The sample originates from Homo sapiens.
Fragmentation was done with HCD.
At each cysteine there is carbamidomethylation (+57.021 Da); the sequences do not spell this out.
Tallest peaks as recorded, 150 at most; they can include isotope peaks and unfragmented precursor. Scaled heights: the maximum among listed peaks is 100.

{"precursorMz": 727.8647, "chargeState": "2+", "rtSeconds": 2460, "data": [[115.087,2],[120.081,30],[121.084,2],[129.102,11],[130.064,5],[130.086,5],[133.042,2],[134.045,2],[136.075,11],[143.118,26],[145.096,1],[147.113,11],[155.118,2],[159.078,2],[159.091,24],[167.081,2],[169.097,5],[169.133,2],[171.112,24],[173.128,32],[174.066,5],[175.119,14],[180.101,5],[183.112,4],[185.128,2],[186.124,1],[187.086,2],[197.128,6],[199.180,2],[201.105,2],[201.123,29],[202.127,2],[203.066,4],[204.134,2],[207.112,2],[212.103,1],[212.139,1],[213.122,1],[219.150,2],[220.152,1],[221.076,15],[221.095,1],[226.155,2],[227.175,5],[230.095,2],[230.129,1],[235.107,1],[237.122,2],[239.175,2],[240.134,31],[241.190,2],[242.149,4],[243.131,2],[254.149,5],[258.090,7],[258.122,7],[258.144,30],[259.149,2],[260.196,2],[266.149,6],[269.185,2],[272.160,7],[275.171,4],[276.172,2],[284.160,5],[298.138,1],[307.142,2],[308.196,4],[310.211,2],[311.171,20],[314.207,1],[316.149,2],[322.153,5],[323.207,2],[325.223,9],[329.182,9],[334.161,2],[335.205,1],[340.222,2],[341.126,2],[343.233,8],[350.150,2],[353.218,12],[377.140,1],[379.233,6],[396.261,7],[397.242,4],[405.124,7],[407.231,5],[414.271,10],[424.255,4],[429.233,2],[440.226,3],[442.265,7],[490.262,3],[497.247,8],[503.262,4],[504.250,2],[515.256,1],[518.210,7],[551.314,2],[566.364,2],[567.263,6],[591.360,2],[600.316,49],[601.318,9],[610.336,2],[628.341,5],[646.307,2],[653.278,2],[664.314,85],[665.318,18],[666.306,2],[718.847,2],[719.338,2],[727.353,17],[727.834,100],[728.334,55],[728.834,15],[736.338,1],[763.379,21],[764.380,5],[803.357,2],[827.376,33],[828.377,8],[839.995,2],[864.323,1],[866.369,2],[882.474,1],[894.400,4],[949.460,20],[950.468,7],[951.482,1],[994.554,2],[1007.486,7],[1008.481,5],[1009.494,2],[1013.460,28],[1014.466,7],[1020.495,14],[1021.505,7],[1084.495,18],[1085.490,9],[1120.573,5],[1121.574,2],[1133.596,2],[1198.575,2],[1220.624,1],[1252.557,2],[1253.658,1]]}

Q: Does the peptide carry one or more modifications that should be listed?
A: Yes. To be listed: oxidation on M10.

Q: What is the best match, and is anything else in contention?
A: GLSLAWYPCM(+15.99)LK
Assignment confidence: 0.99

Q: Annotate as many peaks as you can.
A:
y1	147.113
y2	260.196
y3	407.231
y4	567.263
y5	664.314
y6	827.376
y7	1013.460
y8	1084.495
b2	171.112
b3	258.144
b5	442.265
b6	628.341
y1-H2O	129.102
y1-NH3	130.086
y3-CH4SO	343.233
y4-CH4SO	503.262
y5-CH4SO	600.316
y6-CH4SO	763.379
y7-CH4SO	949.460
y8-CH4SO	1020.495
b3-H2O	240.134
b4-H2O	353.218
b5-H2O	424.255
b6-H2O	610.336
a2	143.118
a5	414.271
internal LS-CO	173.128
internal LS-H2O	183.112
internal LA	185.128
internal LS	201.123
internal PC-CO	230.095
internal AW-CO	230.129
internal SLA-H2O	254.149
internal PC	258.090
internal AW	258.122
internal SLA	272.160
internal LSL	314.207
internal WY-CO	322.153
internal WY	350.150
internal PCM(+15.99)	405.124
internal PCM(+15.99)L	518.210
immonium C(cam)	133.042
immonium Y	136.075
immonium W	159.091
internal LS isotope	202.127
b3 isotope	259.149
y5-CH4SO isotope	601.318
y5 isotope	665.318
y6-CH4SO isotope	764.380
y6 isotope	828.377
y7-CH4SO isotope	950.468
y7 isotope	1014.466
y8-CH4SO isotope	1021.505
y8 isotope	1085.490